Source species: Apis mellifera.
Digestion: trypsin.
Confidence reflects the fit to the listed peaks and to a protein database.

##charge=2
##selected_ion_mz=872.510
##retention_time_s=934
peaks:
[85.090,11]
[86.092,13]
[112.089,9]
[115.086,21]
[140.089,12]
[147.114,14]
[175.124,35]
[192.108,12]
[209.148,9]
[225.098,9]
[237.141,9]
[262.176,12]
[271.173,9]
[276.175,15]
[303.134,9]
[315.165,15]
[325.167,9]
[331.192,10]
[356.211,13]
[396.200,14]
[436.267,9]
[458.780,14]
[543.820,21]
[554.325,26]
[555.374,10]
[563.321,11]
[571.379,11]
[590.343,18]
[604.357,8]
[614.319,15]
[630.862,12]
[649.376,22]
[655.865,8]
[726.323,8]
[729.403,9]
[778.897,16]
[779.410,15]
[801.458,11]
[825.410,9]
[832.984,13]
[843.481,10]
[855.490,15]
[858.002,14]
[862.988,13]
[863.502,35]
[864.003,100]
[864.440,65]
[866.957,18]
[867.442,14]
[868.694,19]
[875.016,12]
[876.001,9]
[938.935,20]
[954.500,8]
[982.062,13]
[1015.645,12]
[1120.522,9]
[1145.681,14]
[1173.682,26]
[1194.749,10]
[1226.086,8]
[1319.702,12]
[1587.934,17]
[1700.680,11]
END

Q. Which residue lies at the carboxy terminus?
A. The residue is arginine (R).

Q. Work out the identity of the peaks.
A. [(864.00, "precursor-NH3^2"), (863.50, "precursor-H2O^2"), (175.12, "y1"), (554.33, "y5-NH3"), (1173.68, "b12"), (649.38, "b6"), (543.82, "b11^2"), (1587.93, "y16"), (458.78, "b9^2"), (1145.68, "a12"), (1015.65, "b10"), (571.38, "y5"), (1194.75, "y12"), (237.14, "b2-NH3"), (729.40, "y7"), (112.09, "immonium R-NH3"), (271.17, "y2-NH3")]

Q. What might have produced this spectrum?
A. RPQAPVAPVVASPSVLR
How sure: confident, 99%

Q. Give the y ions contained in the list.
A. y1, y5, y7, y12 and y16.

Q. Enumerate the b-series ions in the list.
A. b6, b9, b10, b11 and b12.